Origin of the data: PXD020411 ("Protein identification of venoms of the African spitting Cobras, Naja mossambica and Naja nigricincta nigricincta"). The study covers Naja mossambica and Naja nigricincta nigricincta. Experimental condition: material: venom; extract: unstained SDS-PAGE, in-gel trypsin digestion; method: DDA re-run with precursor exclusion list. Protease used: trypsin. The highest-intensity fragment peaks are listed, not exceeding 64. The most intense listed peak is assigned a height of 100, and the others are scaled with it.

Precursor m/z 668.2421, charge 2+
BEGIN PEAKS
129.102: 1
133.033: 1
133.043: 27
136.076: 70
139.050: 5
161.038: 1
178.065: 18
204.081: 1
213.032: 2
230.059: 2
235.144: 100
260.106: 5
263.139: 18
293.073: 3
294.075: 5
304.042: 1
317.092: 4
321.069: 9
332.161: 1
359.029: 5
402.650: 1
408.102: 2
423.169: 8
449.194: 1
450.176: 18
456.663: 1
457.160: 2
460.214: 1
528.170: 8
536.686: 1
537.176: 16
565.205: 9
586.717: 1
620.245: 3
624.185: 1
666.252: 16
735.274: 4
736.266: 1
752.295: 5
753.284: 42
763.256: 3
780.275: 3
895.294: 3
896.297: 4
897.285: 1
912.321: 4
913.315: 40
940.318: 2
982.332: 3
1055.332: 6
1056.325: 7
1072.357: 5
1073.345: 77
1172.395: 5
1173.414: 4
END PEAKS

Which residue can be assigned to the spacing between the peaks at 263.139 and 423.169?
Between the peaks lies a gap of 160.030, matching cysteine (C) with carbamidomethylation, for which the residue mass is 160.031.

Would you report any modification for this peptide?
Yep: carbamidomethylation on C3, carbamidomethylation on C4, carbamidomethylation on C9 and deamidation on N10.

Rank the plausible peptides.
YVC[+57.0215]C[+57.0215]STDRC[+57.0215]N[+0.9840] - 99%

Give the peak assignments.
y2 294.075, y3 450.176, y4 565.205, y5 666.252, y6 753.284, y7 913.315, y7²⁺ 457.160, y8 1073.345, y8²⁺ 537.176, b2 263.139, b3 423.169, y6-H2O 735.274, y8-H2O 1055.332, y8-NH3 1056.325, y8-H2O²⁺ 528.170, a2 235.144, internal VC[+57.0215] 260.106, internal C[+57.0215]C[+57.0215]-CO 293.073, internal C[+57.0215]C[+57.0215] 321.069, internal C[+57.0215]C[+57.0215]S 408.102, internal STDR 460.214, imm C(cam) 133.043, imm Y 136.076

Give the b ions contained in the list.
b2 and b3.

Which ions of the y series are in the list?
y2, y3, y4, y5, y6, y7 and y8.

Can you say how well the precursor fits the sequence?
Calculation gives m/z 668.2418, hence an error of +0.5 ppm.